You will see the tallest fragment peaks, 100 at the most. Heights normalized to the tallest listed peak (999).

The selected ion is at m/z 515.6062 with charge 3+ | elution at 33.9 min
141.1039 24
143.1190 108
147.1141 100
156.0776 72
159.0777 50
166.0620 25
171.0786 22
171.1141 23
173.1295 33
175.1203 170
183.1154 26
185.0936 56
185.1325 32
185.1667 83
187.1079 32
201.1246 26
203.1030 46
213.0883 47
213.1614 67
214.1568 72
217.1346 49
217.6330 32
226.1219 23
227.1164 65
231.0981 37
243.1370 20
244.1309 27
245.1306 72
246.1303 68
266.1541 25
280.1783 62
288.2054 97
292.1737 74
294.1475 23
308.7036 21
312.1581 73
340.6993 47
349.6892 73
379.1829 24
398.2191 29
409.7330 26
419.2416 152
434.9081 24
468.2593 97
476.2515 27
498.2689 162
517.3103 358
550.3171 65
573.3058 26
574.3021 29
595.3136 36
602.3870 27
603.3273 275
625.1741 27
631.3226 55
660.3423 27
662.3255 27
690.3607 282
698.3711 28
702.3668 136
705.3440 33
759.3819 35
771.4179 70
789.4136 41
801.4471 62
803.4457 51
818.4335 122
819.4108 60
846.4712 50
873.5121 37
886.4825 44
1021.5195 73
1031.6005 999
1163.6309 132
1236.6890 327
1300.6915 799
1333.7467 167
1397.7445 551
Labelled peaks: y(1) +R 175.1203, y(3) +PF 419.2416, y(5) +SP 603.3273, y(6) +S 690.3607, y(7) +I 803.4457, y(9) +AM[Oxidation] 1021.5195, y(10) +K[Methyl] 1163.6309, y(11) +H 1300.6915, y(12) +P 1397.7445, b(2) +FP 245.1306, y(8)-CH4SO 886.4825, y(11)-CH4SO 1236.6890, y(12)-CH4SO 1333.7467, b(2)-H2O 227.1164, a(2) 217.1346
ID: FPHK[Methyl]AM[Oxidation]ISSPPFR 0.90
Monoisotopic mass: 1543.7970 Da | Mass error: -0.1 ppm | Matched intensity: 42% | Backbone bonds with an ion: 9 of 12 | From protein: Complement factor H-related protein 5 (CFHR5, Q9BXR6)

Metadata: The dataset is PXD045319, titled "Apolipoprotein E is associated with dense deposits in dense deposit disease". Species: Homo sapiens. Recorded for this sample: material: laser-microdissected glomeruli (FFPE kidney biopsy); clinical group: dense deposit disease. Protein digestion was performed with trypsin.